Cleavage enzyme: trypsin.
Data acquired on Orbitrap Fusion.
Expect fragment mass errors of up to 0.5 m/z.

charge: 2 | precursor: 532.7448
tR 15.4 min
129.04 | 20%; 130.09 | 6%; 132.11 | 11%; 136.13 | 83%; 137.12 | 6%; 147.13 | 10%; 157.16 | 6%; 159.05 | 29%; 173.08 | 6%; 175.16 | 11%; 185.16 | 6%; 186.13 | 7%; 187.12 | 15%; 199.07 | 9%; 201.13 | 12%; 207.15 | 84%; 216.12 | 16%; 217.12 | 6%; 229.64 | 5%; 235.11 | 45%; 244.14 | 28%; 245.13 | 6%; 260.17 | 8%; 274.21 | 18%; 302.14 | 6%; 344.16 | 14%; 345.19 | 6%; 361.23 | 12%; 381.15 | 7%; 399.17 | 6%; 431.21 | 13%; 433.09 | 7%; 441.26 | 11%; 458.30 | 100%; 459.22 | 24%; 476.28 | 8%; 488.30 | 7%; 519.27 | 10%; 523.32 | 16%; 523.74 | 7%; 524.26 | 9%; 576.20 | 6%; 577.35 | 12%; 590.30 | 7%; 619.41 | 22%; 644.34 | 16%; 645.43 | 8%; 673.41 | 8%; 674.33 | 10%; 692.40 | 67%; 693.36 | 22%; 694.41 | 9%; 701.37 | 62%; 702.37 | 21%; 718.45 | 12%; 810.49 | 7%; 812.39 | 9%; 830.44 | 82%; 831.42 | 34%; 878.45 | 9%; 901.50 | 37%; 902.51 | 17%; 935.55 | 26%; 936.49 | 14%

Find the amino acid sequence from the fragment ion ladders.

The precursor ion (m/z 532.7448, charge 2+) has a neutral mass of 1063.475 Da.

The y ions, taken from the C-terminus, build up from water plus a proton (19.018):
y1 175.16: +156.14 = R
y? 361.23: +186.07 = a gap that fits W, or A + D, or E + G, or S + V (order open)
y? 458.30: +97.07 = P
y? 644.34: +186.04 = W
y? 701.37: +57.03 = G
y? 830.44: +129.07 = E
y? 901.50: +71.06 = A
Intact peptide (MH+) less the final y ion: 162.98 = Y

From these steps alone: YAEGWP<186.07>R.

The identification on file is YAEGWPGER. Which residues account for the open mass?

186.07 Da is GE, whose residues add up to 186.064.
Its calculated mass is 1063.472 Da, and the precursor gives 1063.475.

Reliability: near certain
Peaks accounted for:
157.16 y1-H2O
159.05 imm. W
175.16 y1
207.15 a2
229.64 y4^2+
235.11 b2
344.16 y3-NH3
361.23 y3
441.26 y4-NH3
458.30 y4
459.22 y4 isotope
523.74 precursor-H2O^2+
590.30 b5-NH3
644.34 y5
645.43 y5 isotope
701.37 y6
702.37 y6 isotope
812.39 y7-H2O
830.44 y7
831.42 y7 isotope
901.50 y8
902.51 y8 isotope